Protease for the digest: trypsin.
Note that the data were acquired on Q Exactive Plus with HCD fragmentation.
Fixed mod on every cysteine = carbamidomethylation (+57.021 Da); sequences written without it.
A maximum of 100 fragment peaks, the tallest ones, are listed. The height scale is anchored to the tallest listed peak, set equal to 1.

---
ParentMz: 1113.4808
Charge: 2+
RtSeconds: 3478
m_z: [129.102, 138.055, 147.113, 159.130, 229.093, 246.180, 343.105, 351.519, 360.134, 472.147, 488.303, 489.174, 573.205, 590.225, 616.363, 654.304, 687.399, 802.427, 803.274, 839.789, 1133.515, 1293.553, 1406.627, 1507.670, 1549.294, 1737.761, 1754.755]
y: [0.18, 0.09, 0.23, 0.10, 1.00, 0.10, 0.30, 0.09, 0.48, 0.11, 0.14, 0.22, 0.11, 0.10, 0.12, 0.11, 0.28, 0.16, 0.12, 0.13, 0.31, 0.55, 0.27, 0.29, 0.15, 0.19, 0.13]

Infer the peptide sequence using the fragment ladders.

Precursor: m/z 1113.4808; charge: 2+; neutral mass: 2224.947 Da.

Stepping through the y ions from the C-terminus, beginning from water plus a proton (19.018):
y1 147.113: +128.095 = K
y2 246.180: +99.067 = V
y4 488.303: +242.123 = a gap consistent with E + L/I, or K + N
y5 616.363: +128.060 = Q
y6 687.399: +71.036 = A
y7 802.427: +115.028 = D
y(n) 1133.515: +331.088 = a gap (residues unknown)
y(n) 1293.553: +160.038 = C(+57.02)
y(n) 1406.627: +113.074 = L/I
y(n) 1507.670: +101.043 = T
y(n) 1737.761: +230.091 = a gap consistent with E + T, or M + V
MH+ minus the last y ion: 488.19 = a gap (residues unknown)

The b ladder begins at 1.007 (a proton) and is read from the N-terminus:
b2 229.093: +228.086 = a gap consistent with M + P, or N + N
b3 360.134: +131.041 = M
b4 489.174: +129.040 = E
b5 590.225: +101.051 = T

The complement of y 1507.670 lies 129.07 from b 590.225: E

What the steps support is [228.086 Da]METETLC[331.088 Da]DAQ[242.123 Da]VK; they leave the rest open. Read L as L or I.

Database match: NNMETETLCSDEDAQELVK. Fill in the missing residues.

228.086 = NN (calculated 228.086)
331.088 = SDE (calculated 331.102)
242.123 = EL (calculated 242.127)
The whole peptide comes to 2224.946 Da, against 2224.947 measured.

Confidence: 0.99
Annotation:
* 147.11 = y1
* 246.18 = y2
* 488.30 = y4
* 616.36 = y5
* 687.40 = y6
* 802.43 = y7
* 1133.52 = y10
* 1293.55 = y11
* 1406.63 = y12
* 1507.67 = y13
* 1737.76 = y15
* 229.09 = b2
* 360.13 = b3
* 489.17 = b4
* 590.23 = b5
* 129.10 = y1-H2O
* 343.11 = b3-NH3
* 472.15 = b4-NH3
* 573.21 = b5-NH3
* 803.27 = b7-NH3